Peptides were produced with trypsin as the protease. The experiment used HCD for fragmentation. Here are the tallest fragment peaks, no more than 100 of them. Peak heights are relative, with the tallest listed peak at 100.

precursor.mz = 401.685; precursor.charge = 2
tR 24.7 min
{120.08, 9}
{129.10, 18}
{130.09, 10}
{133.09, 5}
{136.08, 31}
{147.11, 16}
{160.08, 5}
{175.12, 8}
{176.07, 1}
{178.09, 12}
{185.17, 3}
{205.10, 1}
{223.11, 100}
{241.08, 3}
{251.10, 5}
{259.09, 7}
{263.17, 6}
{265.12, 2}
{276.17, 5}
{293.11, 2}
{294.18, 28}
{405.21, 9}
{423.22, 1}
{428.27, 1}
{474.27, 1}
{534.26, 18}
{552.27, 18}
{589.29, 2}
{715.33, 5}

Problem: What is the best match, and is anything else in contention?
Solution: SYEEFK
P(correct): 99%
Alternatives: none

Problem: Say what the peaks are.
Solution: {"147.11": "y1", "294.18": "y2", "423.22": "y3", "552.27": "y4", "715.33": "y5", "251.10": "b2", "129.10": "y1-H2O", "130.09": "y1-NH3", "276.17": "y2-H2O", "405.21": "y3-H2O", "534.26": "y4-H2O", "223.11": "a2", "241.08": "EE-H2O internal", "259.09": "EE internal", "265.12": "YE-CO internal", "293.11": "YE internal", "120.08": "imm(F)", "136.08": "imm(Y)"}